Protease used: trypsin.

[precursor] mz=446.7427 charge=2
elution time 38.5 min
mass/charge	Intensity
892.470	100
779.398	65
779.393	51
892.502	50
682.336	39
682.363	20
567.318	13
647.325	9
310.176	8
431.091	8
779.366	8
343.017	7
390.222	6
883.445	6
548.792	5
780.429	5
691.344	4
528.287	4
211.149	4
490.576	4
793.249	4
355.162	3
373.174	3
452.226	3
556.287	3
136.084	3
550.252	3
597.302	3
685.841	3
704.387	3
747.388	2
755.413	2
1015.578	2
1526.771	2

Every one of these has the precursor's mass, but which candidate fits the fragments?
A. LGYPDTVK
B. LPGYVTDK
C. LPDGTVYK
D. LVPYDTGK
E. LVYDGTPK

LPDGTVYK, option C. Count the b and y ions that match: 1 for A, 2 for B, 4 for C, 1 for D and 1 for E.

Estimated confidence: almost certain
Fragment matches: 779.393 y7; 682.336 y6; 567.318 y5; 310.176 y2; 373.174 internal DGTV